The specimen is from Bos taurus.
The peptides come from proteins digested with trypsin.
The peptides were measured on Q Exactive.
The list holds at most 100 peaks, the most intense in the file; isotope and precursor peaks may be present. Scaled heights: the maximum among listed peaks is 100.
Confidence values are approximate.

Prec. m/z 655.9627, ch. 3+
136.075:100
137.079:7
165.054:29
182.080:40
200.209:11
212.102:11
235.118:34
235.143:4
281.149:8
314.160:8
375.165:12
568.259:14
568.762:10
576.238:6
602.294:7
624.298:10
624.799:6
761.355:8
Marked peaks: 182.080 y1 +Y; 281.149 y2 +V; 235.118 b2 +HP; 576.238 b5 +PED; 761.355 b7 +GK; 568.259 b10++ +PNY; 314.160 b3-H2O; 212.102 internal PN; 375.165 internal PNY; 602.294 internal PNYLN; 624.298 internal PPEDGK; 136.075 immonium Y; 137.079 immonium Y 13C; 568.762 b10++ 13C
Plausible peptides:
  HPPEDGKPNYLNC[+57.0215]YVY [90%]
Modifications: carbamidomethylation on C13
Chemical formula: C89H124N22O27S
Calculated monoisotopic mass: 1964.8727 Da
Error: -3.3 ppm
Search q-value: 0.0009
Observed mass: 1964.866 Da
Residues the ladder does not order: H1-P2, P3-D5, G6-K7, P8-Y10, L11-Y14